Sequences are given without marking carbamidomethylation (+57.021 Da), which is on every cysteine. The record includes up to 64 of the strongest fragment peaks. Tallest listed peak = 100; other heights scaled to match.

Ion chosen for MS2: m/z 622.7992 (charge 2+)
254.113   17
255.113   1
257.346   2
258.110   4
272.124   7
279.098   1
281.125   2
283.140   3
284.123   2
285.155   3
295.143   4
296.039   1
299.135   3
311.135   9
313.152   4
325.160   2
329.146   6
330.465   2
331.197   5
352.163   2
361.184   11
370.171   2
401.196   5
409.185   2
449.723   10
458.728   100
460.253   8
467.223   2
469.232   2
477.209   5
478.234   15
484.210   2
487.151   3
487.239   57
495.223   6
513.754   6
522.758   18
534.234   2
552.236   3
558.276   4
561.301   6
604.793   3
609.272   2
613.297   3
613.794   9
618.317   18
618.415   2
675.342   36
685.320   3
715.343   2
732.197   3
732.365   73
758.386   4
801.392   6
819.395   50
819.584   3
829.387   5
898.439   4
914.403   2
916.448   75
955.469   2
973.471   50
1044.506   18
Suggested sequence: EAAGPSGGGTVEGR (firm, 99%)
Modifications: none
Molecular formula: C49H81N17O21
Monoisotopic mass: 1243.5793 Da
Share of listed intensity explained: 89%
Backbone bonds with an ion: 11 of 13
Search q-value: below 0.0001
Protein match: NifU family protein (MXAN_6021, Q1CZL7)
Precursor neutral mass: 1243.584 Da
Order taken from the database: E12-R14
Identified fragments: b3-H2O at 254.113, b3 at 272.124, internal GPSG at 299.135, b4-H2O at 311.135, internal AGPS at 313.152, b4 at 329.146, y3 at 361.184, y9-H2O++ at 401.196, y10-H2O++ at 449.723, y10++ at 458.728, y4 at 460.253, y11-H2O++ at 478.234, y11++ at 487.239, b6-H2O at 495.223, y12-H2O++ at 513.754, y12++ at 522.758, b7-H2O at 552.236, y13++ at 558.276, y5 at 561.301, precursor-H2O++ at 613.794, y6 at 618.317, y7 at 675.342, y8-NH3 at 715.343, y8 at 732.365, y9-H2O at 801.392, y9 at 819.395, y10-H2O at 898.439, y10 at 916.448, y11-H2O at 955.469, y11 at 973.471, y12 at 1044.506

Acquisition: Derived from Myxococcus xanthus. The sample: material: cells; treatment: biotin 100 µM and cephalexin 35 µg/ml; time: 4 h; medium: 1% CTT liquid medium; extract: streptavidin enrichment of biotinylated proteins, on-bead tryptic digest. Proteolysis was carried out with trypsin. Instrument: Orbitrap Exploris 480, HCD.